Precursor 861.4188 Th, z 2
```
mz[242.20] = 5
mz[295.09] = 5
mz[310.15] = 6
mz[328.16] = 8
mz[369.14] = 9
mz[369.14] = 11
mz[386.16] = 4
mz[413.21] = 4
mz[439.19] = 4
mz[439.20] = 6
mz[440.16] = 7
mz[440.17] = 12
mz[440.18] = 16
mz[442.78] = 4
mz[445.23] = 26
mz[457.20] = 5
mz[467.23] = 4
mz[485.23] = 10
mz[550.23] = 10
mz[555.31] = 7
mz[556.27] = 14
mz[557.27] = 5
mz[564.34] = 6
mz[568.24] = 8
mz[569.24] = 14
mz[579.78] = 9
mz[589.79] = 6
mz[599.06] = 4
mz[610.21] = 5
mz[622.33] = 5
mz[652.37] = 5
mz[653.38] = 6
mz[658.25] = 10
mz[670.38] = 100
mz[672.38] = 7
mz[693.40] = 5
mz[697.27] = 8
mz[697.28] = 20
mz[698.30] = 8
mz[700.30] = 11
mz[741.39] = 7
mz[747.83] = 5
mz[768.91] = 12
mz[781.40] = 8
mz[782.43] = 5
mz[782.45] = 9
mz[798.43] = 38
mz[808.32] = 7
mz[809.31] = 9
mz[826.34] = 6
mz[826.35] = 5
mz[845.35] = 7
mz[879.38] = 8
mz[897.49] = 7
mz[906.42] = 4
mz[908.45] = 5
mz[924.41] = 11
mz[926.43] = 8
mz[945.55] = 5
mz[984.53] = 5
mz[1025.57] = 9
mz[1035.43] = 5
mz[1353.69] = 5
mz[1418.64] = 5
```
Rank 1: (-17.03)-QEQAQEQVQPKPLES - 0.99
PTMs: cyclisation to pyroglutamate on the N-terminus; Elemental formula: C73H116N20O28; Theoretical neutral mass: 1720.8268 Da; Matched intensity: 45%; Backbone bonds with an ion: 8 of 14; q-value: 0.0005; Protein match: Apolipoprotein A-IV (Apoa4, P06728); Position in protein: 381-395; Species: Mus musculus; Precursor neutral mass: 1720.823 Da; Order not shown by the fragments: Q1-E2, Q7-V8, P10-K11, P12-S15
What each peak is:
  328.16 QAQ internal
  369.14 b3
  440.18 b4
  445.23 y4
  550.23 b5-18
  568.24 b5
  652.37 y6-18
  670.38 y6
  697.28 b6
  741.39 y13(2+)
  798.43 y7
  808.32 b7-17
  924.41 b8
  1025.57 y9

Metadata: The sample under study is from Mus musculus. Experimental condition: material: plasma; extract: endogenous peptide extract. The peptides under study were measured in the absence of a protease digestion step. Which instrument? timsTOF HT.